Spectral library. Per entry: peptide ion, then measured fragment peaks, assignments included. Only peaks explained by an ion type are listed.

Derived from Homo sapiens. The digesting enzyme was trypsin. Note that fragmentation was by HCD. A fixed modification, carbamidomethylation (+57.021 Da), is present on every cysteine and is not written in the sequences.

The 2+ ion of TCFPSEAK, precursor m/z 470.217
* 120.081/36.7 "imm F"
* 129.103/10.4 "y1-H2O"
* 130.086/5.1 "y1-NH3"
* 133.043/3.2 "imm C(cam)"
* 147.113/5.0 "y1"
* 201.126/2.7 "y2-NH3"
* 218.150/18.8 "y2"
* 234.091/14.2 "a2"
* 262.085/50.9 "b2"
* 266.143/3.3 "y5^2"
* 280.111/14.6 "int. CF-CO"
* 288.118/2.8 "int. SEA"
* 296.124/3.2 "int. PSE-H2O"
* 308.106/3.4 "int. CF"
* 314.136/12.0 "int. PSE"
* 329.179/4.3 "y3-H2O"
* 347.193/3.1 "y3"
* 385.171/11.8 "int. PSEA"
* 419.693/3.9 "y7^2"
* 434.226/12.1 "y4"
* 461.205/8.0 "int. FPSE"
* 513.272/2.4 "y5-H2O"
* 531.278/100.0 "y5"
* 660.334/3.8 "y6-H2O"
* 678.346/89.9 "y6"
* 838.371/9.4 "y7"
Est. probability: 99%

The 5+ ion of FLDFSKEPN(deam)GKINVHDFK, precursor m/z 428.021
* 110.072/6.4 "imm H"
* 120.081/100.0 "imm F"
* 129.102/33.9 "y1-H2O"
* 130.086/6.5 "y1-NH3"
* 147.113/9.9 "y1"
* 186.123/2.7 "int. GK"
* 198.123/1.3 "int. SK-H2O"
* 201.123/7.8 "int. LD-CO"
* 207.112/1.3 "int. FS-CO"
* 213.087/1.1 "int. PN(deam)"
* 216.134/6.4 "int. SK"
* 229.118/5.4 "int. LD"
* 233.164/13.7 "a2"
* 235.107/13.7 "int. FS"
* 253.092/3.0 "int. HD"
* 261.159/2.2 "b2"
* 263.103/1.4 "int. DF"
* 294.181/12.5 "y2"
* 314.168/1.4 "y5-H2O^2"
* 345.175/3.3 "int. SKE"
* 353.196/4.9 "y9^3"
* 376.183/1.2 "b3"
* 398.202/1.3 "int. PN(deam)GK"
* 409.207/2.4 "y3"
* 423.888/2.3 "y11^3"
* 436.732/1.4 "y7^2"
* 492.244/3.0 "int. FSKE"
* 528.250/1.2 "y4-H2O"
* 529.295/4.9 "y9^2"
* 538.613/1.1 "y14^3"
* 538.947/1.3 "y14^3 isotope"
* 546.270/4.0 "y4"
* 586.805/3.2 "y10^2"
* 625.977/3.1 "y16^3"
* 635.331/7.4 "y11^2"
* 645.333/1.2 "y5"
* 690.847/2.4 "y12-H2O^2"
* 759.373/2.9 "y6"
* 872.455/1.2 "y7"
Est. probability: 99%